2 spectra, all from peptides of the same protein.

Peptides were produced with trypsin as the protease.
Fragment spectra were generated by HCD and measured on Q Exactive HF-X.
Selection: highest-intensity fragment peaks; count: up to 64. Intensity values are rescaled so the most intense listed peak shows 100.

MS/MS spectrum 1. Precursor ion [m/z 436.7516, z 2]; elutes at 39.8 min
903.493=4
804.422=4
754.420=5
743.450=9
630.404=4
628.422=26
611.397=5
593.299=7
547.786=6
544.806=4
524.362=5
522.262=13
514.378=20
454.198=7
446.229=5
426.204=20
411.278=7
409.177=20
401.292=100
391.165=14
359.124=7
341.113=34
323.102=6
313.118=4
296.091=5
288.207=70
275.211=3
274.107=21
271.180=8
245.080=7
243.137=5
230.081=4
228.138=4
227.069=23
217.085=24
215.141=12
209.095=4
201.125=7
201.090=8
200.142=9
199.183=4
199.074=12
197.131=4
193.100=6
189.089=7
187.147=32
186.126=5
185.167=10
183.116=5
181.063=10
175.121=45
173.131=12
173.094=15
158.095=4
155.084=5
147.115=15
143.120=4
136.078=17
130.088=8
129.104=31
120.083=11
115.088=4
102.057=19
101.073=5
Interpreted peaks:
ion	m/z
a1	102.06
y1-NH3	158.10
y1	175.12
int NI-CO	200.14
a2	217.09
b2-H2O	227.07
int NI	228.14
int DN	230.08
b2	245.08
y2-NH3	271.18
y2	288.21
b3-H2O	341.11
b3	359.12
y3	401.29
b4-H2O	454.20
y4	514.38
y5-NH3	611.40
y5	628.42
y6	743.45
Proposed peptides:
1) EDNIILR - 99%

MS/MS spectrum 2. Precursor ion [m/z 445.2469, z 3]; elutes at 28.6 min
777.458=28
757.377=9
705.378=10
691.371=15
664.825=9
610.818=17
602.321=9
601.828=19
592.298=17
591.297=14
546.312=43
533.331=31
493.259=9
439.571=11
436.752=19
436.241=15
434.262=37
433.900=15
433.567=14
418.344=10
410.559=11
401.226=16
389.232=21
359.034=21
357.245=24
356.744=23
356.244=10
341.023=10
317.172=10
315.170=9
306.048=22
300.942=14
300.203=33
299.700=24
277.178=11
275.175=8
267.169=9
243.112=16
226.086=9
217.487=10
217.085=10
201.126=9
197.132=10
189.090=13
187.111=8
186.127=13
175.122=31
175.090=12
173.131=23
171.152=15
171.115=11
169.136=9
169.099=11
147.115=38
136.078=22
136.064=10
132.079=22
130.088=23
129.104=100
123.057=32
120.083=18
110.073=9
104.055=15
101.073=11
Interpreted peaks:
ion	m/z
immonium Q	101.07
immonium M	104.06
immonium F	120.08
y1	175.12
b2-NH3	226.09
b2	243.11
y4 2+	267.17
int GKE	315.17
y6 2+	389.23
y3	434.26
p-NH3 3+	439.57
y4	533.33
y9 2+	546.31
y10-NH3 2+	601.83
y6	777.46
Proposed peptides:
1) NQGKEPFVMKR - 99%

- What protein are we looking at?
  tRNA uridine 5-carboxymethylaminomethyl modification enzyme MnmG (mnmG, A0AAW9JS94, Carnobacterium maltaromaticum).

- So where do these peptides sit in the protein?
  EDNIILR (117-123), NQGKEPFVMKR (398-408).

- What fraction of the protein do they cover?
  Together they cover 18 out of 632 residues (3%).